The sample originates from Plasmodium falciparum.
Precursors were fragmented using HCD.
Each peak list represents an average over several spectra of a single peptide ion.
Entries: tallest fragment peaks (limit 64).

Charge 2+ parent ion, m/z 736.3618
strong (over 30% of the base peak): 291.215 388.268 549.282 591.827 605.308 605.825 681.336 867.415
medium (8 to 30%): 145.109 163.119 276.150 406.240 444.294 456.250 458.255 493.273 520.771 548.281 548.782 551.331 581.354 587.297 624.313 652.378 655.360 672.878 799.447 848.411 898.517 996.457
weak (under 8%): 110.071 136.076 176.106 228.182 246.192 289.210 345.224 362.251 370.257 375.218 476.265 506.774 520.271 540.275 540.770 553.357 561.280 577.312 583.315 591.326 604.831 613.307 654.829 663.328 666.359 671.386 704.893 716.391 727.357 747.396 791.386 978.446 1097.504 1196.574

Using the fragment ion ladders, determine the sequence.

The neutral mass is 1470.709 Da for the 2+ precursor at m/z 736.3618.

y series from the C-terminal end, starting value H2O + H+ (19.018):
y1 291.215: +272.197 = K(+144.10)
y2 406.240: +115.025 = D
y3 493.273: +87.033 = S
y4 624.313: +131.040 = M
y5 681.336: +57.023 = G
y6 867.415: +186.079 = W
y7 996.457: +129.042 = E
y8 1097.504: +101.047 = T
y9 1196.574: +99.070 = V
Gap between the last y ion and the whole peptide (MH+): 275.14 = M with the terminal +144.10

Series: b; read from: N-terminus; start: a proton (1.007):
b1 276.150: +275.143 = M with the terminal +144.10
b2 375.218: +99.068 = V
b3 476.265: +101.047 = T
b4 605.308: +129.043 = E
b5 791.386: +186.078 = W
b6 848.411: +57.025 = G

Calculated mass 1470.709 Da; matched peptide [iTRAQ4plex]-MVTEWGMSDK[iTRAQ4plex].

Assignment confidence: high, 99%
Ion assignments: y1+ 291.215 | y5+ 681.336 | b4+ 605.308 | y6+ 867.415 | y3+ 493.273 | b3-H2O+ 458.255 | whole tag 145.109 | b4-H2O+ 587.297 | y4+ 624.313 | b6+ 848.411 | y2+ 406.240 | b1+ 276.150 | y7+ 996.457 | a4+ 577.312 | y8+ 1097.504 | b2+ 375.218 | b5+ 791.386 | prec-H2O++ 727.357 | y7-H2O+ 978.446 | b3+ 476.265 | y5-H2O+ 663.328 | y9+ 1196.574